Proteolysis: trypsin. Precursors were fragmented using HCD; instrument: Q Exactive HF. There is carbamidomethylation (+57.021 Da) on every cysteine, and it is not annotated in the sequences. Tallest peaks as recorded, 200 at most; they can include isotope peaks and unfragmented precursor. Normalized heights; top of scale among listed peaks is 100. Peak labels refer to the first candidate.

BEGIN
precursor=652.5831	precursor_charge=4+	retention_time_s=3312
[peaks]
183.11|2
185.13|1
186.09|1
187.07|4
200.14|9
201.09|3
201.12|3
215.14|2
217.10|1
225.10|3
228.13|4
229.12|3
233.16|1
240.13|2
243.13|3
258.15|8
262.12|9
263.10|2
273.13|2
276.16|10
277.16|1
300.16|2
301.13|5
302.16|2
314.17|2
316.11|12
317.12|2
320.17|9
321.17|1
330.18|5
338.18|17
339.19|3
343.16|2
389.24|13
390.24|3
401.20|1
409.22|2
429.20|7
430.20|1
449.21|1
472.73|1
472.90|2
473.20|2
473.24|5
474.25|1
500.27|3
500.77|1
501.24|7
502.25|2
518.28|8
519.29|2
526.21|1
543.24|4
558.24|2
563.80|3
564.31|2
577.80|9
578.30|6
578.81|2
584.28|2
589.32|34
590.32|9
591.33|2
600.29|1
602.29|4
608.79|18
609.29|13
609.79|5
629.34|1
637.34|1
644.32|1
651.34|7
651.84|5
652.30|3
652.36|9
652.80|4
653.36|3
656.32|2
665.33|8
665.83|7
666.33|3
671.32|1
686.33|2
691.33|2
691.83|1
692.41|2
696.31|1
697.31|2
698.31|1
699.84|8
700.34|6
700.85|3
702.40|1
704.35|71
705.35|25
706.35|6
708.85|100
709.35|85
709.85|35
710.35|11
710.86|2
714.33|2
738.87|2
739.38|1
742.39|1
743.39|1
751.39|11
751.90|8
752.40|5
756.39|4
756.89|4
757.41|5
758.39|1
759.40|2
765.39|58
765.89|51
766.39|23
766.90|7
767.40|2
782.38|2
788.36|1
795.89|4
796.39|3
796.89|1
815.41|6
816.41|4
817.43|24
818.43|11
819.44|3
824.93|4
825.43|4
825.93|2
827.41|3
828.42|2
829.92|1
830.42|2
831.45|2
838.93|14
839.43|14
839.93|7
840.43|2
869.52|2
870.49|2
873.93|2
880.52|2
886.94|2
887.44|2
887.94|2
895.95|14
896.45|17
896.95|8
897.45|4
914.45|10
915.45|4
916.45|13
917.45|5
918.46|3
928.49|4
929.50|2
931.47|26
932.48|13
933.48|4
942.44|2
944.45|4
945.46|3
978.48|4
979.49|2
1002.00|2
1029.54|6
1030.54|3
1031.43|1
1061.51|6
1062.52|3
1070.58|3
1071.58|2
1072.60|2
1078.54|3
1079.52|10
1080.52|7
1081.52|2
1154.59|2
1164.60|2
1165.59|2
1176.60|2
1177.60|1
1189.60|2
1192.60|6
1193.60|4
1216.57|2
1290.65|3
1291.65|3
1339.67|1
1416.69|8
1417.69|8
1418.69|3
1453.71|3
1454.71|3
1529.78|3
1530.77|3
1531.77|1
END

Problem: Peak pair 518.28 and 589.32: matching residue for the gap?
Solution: Between the peaks lies a gap of 71.04, matching alanine (A), for which the residue mass is 71.04.

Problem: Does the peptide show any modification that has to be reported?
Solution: No, none to report.

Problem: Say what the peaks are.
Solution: [(708.85, "b12++"), (709.35, "b12++ isotope"), (704.35, "y6"), (765.39, "b13++"), (765.89, "b13++ isotope"), (709.85, "b12++ 2nd isotope"), (589.32, "y5"), (931.47, "y8"), (705.35, "y6 isotope"), (817.43, "y7"), (766.39, "b13++ 2nd isotope"), (896.45, "b15++ isotope"), (338.18, "b3"), (895.95, "b15++"), (839.43, "b14++ isotope"), (838.93, "b14++"), (389.24, "y3"), (932.48, "y8 isotope"), (316.11, "internal DAE"), (710.35, "b12++ 3rd isotope"), (818.43, "y7 isotope"), (276.16, "y2"), (914.45, "y8-NH3"), (200.14, "internal NI-CO"), (577.80, "b10++"), (590.32, "y5 isotope"), (320.17, "b3-H2O"), (262.12, "internal FN"), (258.15, "y2-H2O"), (699.84, "b12-H2O++"), (1416.69, "b12"), (518.28, "y4"), (1417.69, "b12 isotope"), (896.95, "b15++ 2nd isotope"), (501.24, "b4"), (766.90, "b13++ 3rd isotope"), (429.20, "internal IDAE"), (839.93, "b14++ 2nd isotope"), (700.34, "b12-H2O++ isotope"), (706.35, "y6 2nd isotope"), (1061.51, "y9-NH3"), (578.30, "b10++ isotope"), (473.24, "internal PIFD"), (301.13, "internal HY"), (602.29, "b5"), (756.39, "b13-H2O++"), (897.45, "b15++ 3rd isotope"), (915.45, "y8-NH3 isotope"), (944.45, "b8"), (933.48, "y8 2nd isotope"), (756.89, "b13-H2O++ isotope"), (187.07, "internal GE"), (228.13, "internal NI"), (243.13, "internal EI"), (500.27, "y4-H2O"), (201.09, "internal AE"), (201.12, "b2"), (1062.52, "y9-NH3 isotope"), (1530.77, "b13 isotope"), (229.12, "internal DL"), (1418.69, "b12 2nd isotope"), (390.24, "y3 isotope"), (1078.54, "y9"), (1453.71, "y12"), (1529.78, "b13"), (225.10, "internal SH"), (339.19, "b3 isotope"), (1454.71, "y12 isotope"), (819.44, "y7 2nd isotope"), (945.46, "b8 isotope"), (700.85, "b12-H2O++ 2nd isotope"), (840.43, "b14++ 3rd isotope"), (887.44, "b15-NH3++"), (578.81, "b10++ 2nd isotope"), (409.22, "y7++"), (183.11, "b2-H2O"), (314.17, "internal AEI"), (686.33, "y6-H2O"), (472.90, "b12+++"), (215.14, "internal EI-CO"), (263.10, "internal FD"), (1154.59, "b10"), (830.42, "b14-H2O++ isotope"), (591.33, "y5 2nd isotope"), (584.28, "b5-H2O"), (502.25, "b4 isotope"), (519.29, "y4 isotope"), (317.12, "internal DAE isotope"), (343.16, "internal NID"), (886.94, "b15-H2O++"), (273.13, "internal HY-CO"), (300.16, "internal IDA"), (887.94, "b15-NH3++ isotope"), (472.73, "b8++"), (829.92, "b14-H2O++"), (321.17, "b3-H2O isotope"), (1531.77, "b13 2nd isotope"), (474.25, "internal PIFD isotope"), (788.36, "b7"), (430.20, "internal IDAE isotope"), (277.16, "y2 isotope")]

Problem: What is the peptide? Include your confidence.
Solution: LSHYTGERPIFDLFNIDAEIEK
Probability correct: 99%

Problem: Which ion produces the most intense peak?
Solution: The ion observed at m/z 708.85 is b12++. It represents the first 12 residues (LSHYTGERPIFD), charge 2+.